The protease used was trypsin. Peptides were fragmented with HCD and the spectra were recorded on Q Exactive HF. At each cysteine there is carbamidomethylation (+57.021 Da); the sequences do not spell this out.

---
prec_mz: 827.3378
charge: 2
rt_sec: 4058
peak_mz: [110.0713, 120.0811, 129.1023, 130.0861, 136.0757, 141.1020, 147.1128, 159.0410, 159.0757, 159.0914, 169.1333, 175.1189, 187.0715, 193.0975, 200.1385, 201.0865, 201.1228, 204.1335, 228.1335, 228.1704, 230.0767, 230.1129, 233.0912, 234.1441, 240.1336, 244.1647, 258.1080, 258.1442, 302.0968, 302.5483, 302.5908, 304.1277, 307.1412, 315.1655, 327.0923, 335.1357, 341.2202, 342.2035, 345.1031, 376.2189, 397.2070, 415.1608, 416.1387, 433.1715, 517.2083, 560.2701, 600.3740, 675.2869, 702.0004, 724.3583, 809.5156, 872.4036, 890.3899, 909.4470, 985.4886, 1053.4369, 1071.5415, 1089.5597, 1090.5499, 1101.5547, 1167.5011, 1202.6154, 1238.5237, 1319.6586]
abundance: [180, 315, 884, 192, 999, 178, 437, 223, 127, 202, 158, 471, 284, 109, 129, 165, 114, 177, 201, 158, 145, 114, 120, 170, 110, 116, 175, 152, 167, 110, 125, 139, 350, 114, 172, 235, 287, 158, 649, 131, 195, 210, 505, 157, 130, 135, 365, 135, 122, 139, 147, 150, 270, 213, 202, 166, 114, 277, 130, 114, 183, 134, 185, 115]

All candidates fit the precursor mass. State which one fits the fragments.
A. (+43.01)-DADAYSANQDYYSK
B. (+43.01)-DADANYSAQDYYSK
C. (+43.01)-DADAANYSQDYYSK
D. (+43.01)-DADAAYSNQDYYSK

C
Matched b and y fragment ions: 10 for A, 10 for B, 13 for C and 11 for D.

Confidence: 85%
Interpreted peaks: 147.1128 (y1), 234.1441 (y2), 397.2070 (y3), 560.2701 (y4), 675.2869 (y5), 890.3899 (y7), 1053.4369 (y8), 1167.5011 (y9), 1238.5237 (y10), 159.0410 (b1), 230.0767 (b2), 345.1031 (b3), 416.1387 (b4), 129.1023 (y1-H2O), 130.0861 (y1-NH3), 327.0923 (b3-H2O), 258.1080 (internal ADA), 136.0757 (imm(Y))